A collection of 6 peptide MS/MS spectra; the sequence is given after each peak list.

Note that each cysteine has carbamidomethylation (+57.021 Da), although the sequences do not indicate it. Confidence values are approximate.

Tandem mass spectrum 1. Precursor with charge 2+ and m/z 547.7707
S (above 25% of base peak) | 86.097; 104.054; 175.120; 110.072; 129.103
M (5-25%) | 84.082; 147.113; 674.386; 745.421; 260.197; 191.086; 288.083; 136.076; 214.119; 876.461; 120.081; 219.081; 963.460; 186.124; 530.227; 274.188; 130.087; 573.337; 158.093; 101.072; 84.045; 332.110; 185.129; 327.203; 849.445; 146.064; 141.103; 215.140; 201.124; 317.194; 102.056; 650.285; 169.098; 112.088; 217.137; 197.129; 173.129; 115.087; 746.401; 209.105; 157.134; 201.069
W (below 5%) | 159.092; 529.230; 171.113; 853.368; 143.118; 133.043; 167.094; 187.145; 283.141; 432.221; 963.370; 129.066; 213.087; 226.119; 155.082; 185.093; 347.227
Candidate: MSMATGLEVR
Reliability: near certain, 99%
Also possible: n/a
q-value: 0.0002 | Observed mass: 1093.527 Da
Fragment ions: 86.097 = immonium L/I, 104.054 = immonium M, 175.120 = y1, 674.386 = y6, 745.421 = y7, 191.086 = a2, 876.461 = y8, 219.081 = b2, 274.188 = y2, 573.337 = y5, 158.093 = y1-NH3, 84.045 = immonium E-H2O, 332.110 = b3-H2O, 102.056 = immonium E, 112.088 = immonium R-NH3, 201.069 = b2-H2O, 171.113 = internal GL, 143.118 = internal GL-CO

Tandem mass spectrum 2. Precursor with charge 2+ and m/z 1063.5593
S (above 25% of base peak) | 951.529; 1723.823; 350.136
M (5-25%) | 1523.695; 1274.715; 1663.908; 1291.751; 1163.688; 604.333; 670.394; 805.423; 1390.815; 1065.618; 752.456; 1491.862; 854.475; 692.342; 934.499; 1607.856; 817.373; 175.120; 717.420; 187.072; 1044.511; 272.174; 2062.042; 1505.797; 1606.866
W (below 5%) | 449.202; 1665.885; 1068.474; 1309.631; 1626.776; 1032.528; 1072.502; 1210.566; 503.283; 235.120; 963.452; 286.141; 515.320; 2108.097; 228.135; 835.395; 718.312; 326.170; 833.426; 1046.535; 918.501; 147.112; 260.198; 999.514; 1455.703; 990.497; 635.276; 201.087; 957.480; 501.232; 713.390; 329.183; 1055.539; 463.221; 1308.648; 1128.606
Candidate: GEYLGDTVQVIPHITNEIK
Reliability: near certain, 99%
Also possible: n/a
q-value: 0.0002 | Observed mass: 2125.104 Da
Fragment ions: 951.529 = y8, 350.136 = b3, 1274.715 = y11-NH3, 1663.908 = y15, 1291.751 = y11, 1163.688 = y10, 604.333 = y5, 1390.815 = y12, 1491.862 = y13, 854.475 = y7, 692.342 = internal PHITNE, 934.499 = y8-NH3, 1607.856 = y14 iso1, 817.373 = b8-H2O, 717.420 = y6, 187.072 = b2, 1044.511 = b10-H2O, 1606.866 = y14, 449.202 = internal YLGD, 503.283 = y4, 235.120 = internal PH, 963.452 = b9, 286.141 = internal LGD, 228.135 = internal VQ, 835.395 = b8, 718.312 = b7-H2O, 147.112 = y1, 260.198 = y2, 990.497 = b18++, 635.276 = b6, 329.183 = internal TVQ, 463.221 = b4

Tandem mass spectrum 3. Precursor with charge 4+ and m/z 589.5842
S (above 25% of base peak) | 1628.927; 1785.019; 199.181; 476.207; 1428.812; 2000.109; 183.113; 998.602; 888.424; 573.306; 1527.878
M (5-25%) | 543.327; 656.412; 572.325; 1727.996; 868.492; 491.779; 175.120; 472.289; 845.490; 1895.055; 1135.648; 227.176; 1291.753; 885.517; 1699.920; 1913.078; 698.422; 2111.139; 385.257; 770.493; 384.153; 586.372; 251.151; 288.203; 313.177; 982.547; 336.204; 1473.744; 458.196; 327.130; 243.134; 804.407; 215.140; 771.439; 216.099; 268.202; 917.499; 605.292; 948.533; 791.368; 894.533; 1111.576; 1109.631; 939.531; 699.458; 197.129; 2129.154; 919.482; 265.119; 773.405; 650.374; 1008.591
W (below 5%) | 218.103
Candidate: LLESQGVTVHRPVAPDLASPLR
Reliability: near certain, 99%
Also possible: n/a
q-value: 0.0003 | Observed mass: 2354.308 Da
Fragment ions: 1628.927 = y15, 1785.019 = y17, 199.181 = a2, 1428.812 = y13, 2000.109 = y19, 1527.878 = y14, 543.327 = y5, 656.412 = y6, 1727.996 = y16, 868.492 = y8, 175.120 = y1, 472.289 = y4, 1895.055 = y18-H2O, 1135.648 = y11, 227.176 = b2, 1291.753 = y12, 1699.920 = b16, 1913.078 = y18, 2111.139 = y20-H2O, 385.257 = y3, 288.203 = y2, 243.134 = internal LE, 215.140 = internal LE-CO, 771.439 = y7, 216.099 = internal SQ, 948.533 = y18-NH3++, 939.531 = y9, 197.129 = internal PV, 2129.154 = y20

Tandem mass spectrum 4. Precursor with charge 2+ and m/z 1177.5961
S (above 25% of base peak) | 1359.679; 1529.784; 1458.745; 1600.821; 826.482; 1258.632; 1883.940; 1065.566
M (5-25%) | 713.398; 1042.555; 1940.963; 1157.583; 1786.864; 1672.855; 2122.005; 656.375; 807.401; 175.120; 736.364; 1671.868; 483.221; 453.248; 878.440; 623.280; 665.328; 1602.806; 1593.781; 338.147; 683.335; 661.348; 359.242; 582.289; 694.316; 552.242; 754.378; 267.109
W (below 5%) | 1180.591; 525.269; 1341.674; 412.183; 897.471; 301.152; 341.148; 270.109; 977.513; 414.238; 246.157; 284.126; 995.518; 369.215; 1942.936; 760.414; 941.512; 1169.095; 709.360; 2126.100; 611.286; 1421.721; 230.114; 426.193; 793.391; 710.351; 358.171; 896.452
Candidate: LATGAGPDAAAVTTDTDLGPAELAR
Reliability: near certain, 99%
Also possible: n/a
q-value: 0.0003 | Observed mass: 2353.178 Da
Fragment ions: 1359.679 = y13, 1529.784 = y15, 1458.745 = y14, 1600.821 = y16, 826.482 = y8, 1258.632 = y12, 1883.940 = y19, 713.398 = y7, 1042.555 = y10, 1940.963 = y20, 1157.583 = y11, 656.375 = y6, 807.401 = b10-H2O, 175.120 = y1, 736.364 = b9-H2O, 1671.868 = y17, 453.248 = b6-H2O, 878.440 = b11-H2O, 665.328 = b8-H2O, 683.335 = b8, 359.242 = y3, 754.378 = b9, 525.269 = internal PDAAAV, 1341.674 = y13-H2O, 301.152 = internal ATGA, 341.148 = internal AGPD, 270.109 = internal GPD, 977.513 = b12-H2O, 414.238 = b5, 246.157 = y2, 284.126 = internal PDA, 995.518 = b12, 941.512 = y9, 1169.095 = parent-NH3++, 230.114 = internal ATG, 896.452 = b11

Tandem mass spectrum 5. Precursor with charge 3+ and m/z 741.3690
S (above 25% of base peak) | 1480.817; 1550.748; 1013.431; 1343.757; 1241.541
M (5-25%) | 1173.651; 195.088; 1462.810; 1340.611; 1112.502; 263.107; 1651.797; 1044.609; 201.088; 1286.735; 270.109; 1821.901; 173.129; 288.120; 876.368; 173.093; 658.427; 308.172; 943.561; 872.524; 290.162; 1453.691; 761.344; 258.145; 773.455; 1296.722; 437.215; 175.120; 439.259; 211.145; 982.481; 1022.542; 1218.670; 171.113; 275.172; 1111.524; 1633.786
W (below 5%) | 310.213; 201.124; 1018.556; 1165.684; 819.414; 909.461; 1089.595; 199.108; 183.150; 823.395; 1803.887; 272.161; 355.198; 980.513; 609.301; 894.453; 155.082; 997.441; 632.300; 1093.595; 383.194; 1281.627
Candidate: AESIGLTPLVEVHDEEEAQR
Reliability: near certain, 99%
Also possible: n/a
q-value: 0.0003 | Observed mass: 2221.085 Da
Fragment ions: 1550.748 = y13, 1013.431 = y8, 1241.541 = y10, 1340.611 = y11, 1112.502 = y9, 1651.797 = y14, 201.088 = b2, 270.109 = b3-H2O, 1821.901 = y16, 173.129 = internal SI-CO, 288.120 = b3, 876.368 = y7, 173.093 = a2, 1453.691 = y12, 761.344 = y6, 258.145 = internal SIG, 175.120 = y1, 439.259 = internal PLVE, 211.145 = internal PL, 171.113 = internal IG, 1633.786 = y14-H2O, 310.213 = internal PLV, 201.124 = internal SI, 199.108 = internal TP, 183.150 = internal PL-CO, 1803.887 = y16-H2O, 272.161 = internal GLT, 632.300 = y5, 383.194 = b4-H2O

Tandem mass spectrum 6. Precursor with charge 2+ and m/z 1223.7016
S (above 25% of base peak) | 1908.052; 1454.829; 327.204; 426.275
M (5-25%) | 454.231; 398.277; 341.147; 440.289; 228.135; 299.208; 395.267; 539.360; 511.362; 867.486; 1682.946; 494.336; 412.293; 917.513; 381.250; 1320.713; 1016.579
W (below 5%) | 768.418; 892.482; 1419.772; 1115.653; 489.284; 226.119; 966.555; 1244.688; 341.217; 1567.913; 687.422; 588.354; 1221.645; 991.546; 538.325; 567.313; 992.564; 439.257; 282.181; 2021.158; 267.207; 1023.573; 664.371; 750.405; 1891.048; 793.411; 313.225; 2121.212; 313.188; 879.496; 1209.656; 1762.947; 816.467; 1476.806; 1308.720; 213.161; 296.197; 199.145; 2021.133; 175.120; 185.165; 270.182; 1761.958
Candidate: GGLVVIPQDIPIEVVTEVVGWVK
Reliability: near certain, 99%
Also possible: n/a
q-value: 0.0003 | Observed mass: 2445.389 Da
Fragment ions: 1908.052 = y17, 1454.829 = y13, 327.204 = b4, 426.275 = b5, 454.231 = internal IPQD, 398.277 = a5, 341.147 = internal PQD, 228.135 = b3, 299.208 = a4, 539.360 = b6, 511.362 = a6, 1682.946 = y15, 917.513 = y8, 1016.579 = y9, 1115.653 = y10, 489.284 = y4, 226.119 = internal PQ, 1244.688 = y11, 1567.913 = y14, 687.422 = y6, 588.354 = y5, 538.325 = internal PIEVV, 439.257 = internal DIPI, 664.371 = internal PQDIPI, 1891.048 = y17-NH3, 879.496 = b9, 816.467 = y7, 213.161 = internal LV, 199.145 = internal VV, 2021.133 = y18, 185.165 = internal LV-CO, 270.182 = internal GLV

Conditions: The specimen is from Streptomyces rimosus subsp. rimosus. The sample was digested using trypsin. Instrument = Q Exactive HF. Fragment peaks have been charge-reduced to 1+ wherever their charge could be determined.